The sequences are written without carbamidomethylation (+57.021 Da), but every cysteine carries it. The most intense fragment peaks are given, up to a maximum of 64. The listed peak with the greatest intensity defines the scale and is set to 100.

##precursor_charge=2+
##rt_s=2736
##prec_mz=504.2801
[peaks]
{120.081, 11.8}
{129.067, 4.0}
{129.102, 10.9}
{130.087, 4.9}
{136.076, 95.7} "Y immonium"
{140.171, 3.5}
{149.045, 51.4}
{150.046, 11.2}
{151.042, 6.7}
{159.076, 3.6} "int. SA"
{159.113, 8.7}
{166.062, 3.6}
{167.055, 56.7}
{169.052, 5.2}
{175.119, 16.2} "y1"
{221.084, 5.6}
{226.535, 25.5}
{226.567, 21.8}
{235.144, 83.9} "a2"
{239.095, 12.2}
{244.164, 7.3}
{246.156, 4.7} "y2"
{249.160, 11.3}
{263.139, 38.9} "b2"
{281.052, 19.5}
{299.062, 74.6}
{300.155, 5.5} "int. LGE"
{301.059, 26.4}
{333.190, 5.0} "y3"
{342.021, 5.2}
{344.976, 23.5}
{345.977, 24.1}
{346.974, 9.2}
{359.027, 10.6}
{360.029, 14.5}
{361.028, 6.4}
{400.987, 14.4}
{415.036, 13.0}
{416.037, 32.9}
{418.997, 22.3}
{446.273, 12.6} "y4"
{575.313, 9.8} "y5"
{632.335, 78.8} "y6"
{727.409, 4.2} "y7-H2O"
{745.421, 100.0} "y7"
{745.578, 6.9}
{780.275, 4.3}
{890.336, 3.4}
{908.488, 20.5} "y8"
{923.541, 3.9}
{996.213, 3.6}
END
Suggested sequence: VYLGELSAR
Estimated confidence: high, 99%
Close rivals: none close
Matched intensity: 45%
Bonds covered: 8 of 8
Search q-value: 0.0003
Precursor neutral mass: 1006.546 Da
Stretches of unproven order: none

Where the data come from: This sample is of Fomitopsis pinicola origin. The protein sample was treated with trypsin for digestion. Which instrument? Orbitrap Exploris 480.